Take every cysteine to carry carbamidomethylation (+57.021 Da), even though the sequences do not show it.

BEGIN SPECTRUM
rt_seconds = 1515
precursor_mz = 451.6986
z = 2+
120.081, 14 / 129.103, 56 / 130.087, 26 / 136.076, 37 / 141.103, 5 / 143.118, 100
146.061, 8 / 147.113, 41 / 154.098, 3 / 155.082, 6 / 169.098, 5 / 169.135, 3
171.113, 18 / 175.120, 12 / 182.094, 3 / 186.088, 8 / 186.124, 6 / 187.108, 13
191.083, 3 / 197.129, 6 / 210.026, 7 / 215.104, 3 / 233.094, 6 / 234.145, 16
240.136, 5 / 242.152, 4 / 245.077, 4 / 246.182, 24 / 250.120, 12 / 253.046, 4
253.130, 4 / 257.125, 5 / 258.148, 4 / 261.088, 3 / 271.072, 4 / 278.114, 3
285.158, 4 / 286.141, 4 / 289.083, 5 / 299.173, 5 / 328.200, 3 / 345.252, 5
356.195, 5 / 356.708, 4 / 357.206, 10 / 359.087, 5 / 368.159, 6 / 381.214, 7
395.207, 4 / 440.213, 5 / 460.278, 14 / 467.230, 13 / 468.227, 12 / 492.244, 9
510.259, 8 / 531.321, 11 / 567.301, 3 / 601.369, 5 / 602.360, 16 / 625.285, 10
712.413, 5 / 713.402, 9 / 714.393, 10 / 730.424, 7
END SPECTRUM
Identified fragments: 147.113 (y1), 234.145 (y2), 381.214 (y3), 510.259 (y4), 625.285 (y5), 278.114 (b2), 129.103 (y1-H2O), 130.087 (y1-NH3), 492.244 (y4-H2O), 261.088 (b2-NH3), 250.120 (a2), 120.081 (Imm-F), 136.076 (Imm-Y)
Top hit: NYDEFSK (99%)
Modified residues: none; Elemental formula: C40H55N9O15; Error: +1.0 ppm; Explained intensity: 35%; Backbone bonds with an ion: 5 of 6; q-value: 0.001; Order taken from the database: N1-Y2

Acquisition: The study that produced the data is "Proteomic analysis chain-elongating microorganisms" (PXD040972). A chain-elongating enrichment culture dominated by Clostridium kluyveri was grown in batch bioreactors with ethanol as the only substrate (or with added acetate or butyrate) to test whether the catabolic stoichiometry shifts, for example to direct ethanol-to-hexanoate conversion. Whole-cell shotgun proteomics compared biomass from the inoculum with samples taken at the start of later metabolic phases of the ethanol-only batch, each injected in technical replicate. Experimental condition: organism: Clostridium kluyveri-dominated enrichment culture; material: cell pellet; medium: mineral medium. Protein cleavage by trypsin. The peptide ions were fragmented by HCD; the mass spectrometer was Q Exactive.